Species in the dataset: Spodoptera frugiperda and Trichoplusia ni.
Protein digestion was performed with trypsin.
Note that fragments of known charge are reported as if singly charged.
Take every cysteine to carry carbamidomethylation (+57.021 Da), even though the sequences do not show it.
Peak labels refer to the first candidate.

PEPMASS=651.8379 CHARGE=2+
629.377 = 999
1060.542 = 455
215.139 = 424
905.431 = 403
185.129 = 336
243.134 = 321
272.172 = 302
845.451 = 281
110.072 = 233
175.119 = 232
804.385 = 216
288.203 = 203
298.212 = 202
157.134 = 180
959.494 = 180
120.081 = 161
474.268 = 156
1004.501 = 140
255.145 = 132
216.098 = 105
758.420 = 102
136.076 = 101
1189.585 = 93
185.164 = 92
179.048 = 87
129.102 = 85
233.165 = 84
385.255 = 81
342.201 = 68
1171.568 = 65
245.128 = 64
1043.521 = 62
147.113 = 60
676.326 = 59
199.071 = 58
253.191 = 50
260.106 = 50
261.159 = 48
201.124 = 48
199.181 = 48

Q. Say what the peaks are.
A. 175.119 [y1 +R] | 272.172 [y2 +P] | 385.255 [y3 +L] | 629.377 [y5 +PF] | 758.420 [y6 +E] | 845.451 [y7 +S] | 959.494 [y8 +N] | 1060.542 [y9 +T] | 1189.585 [y10 +E] | 243.134 [b2 +IE] | 255.145 [y2-NH3] | 1043.521 [y9-NH3] | 1171.568 [y10-H2O] | 215.139 [a2] | 216.098 [int(TN)] | 233.165 [int(FL-CO)] | 245.128 [int(PF)] | 261.159 [int(FL)] | 120.081 [imm. F]

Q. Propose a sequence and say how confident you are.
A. IETNSEPFLPR [99%]

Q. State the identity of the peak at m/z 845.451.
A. Peak at m/z 845.451, assigned y7: the last 7 residues (SEPFLPR), charge 1+.

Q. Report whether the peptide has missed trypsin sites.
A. There are none.

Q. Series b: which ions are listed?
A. b2.